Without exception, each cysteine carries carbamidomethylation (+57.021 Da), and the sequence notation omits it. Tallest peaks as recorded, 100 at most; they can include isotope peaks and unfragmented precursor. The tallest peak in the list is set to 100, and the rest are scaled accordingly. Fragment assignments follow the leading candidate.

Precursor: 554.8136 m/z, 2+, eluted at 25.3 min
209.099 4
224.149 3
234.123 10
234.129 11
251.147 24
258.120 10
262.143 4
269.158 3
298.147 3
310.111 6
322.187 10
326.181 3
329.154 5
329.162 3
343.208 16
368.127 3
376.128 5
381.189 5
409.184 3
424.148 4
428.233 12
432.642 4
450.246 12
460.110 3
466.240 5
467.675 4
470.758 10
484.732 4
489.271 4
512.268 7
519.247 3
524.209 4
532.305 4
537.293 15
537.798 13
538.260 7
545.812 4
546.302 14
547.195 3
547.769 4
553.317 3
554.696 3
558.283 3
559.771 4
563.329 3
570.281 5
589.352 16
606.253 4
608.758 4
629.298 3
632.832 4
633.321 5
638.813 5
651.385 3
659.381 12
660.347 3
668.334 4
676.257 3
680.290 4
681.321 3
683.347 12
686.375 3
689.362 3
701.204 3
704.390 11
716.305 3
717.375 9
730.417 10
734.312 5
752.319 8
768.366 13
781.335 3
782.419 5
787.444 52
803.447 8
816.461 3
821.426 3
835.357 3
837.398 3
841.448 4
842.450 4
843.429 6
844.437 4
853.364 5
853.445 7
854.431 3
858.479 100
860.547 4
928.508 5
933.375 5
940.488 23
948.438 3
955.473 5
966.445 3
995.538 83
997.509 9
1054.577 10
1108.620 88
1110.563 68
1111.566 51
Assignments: 546.302 (y5) | 659.381 (y6) | 730.417 (y7) | 787.444 (y8) | 858.479 (y9) | 995.538 (y10) | 251.147 (b2) | 322.187 (b3) | 450.246 (b5) | 563.329 (b6) | 841.448 (y9-NH3) | 489.271 (y10-H2O(2+)) | 660.347 (b7-NH3) | 545.812 (precursor-H2O(2+)) | 1108.620 (precursor)
Candidates, best first:
  LHAGALNLSGR, 0.99
Monoisotopic mass: 1107.6149 Da
Mass error: -2.0 ppm
Intensity explained: 42%
Backbone bonds with an ion: 6 of 10
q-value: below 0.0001
Source protein: E1-E2 cation pump ATPase fixI (fixI, A0A0H3C6P0)
Location: 309-319
Measured neutral mass: 1107.613 Da

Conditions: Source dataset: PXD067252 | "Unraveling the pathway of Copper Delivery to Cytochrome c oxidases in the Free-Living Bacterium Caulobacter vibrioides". Sampled organism(s): Caulobacter vibrioides NA1000. Sample details: strain: NA1000; material: whole cells. The protease here was trypsin. Measurements were performed with timsTOF Pro as the instrument.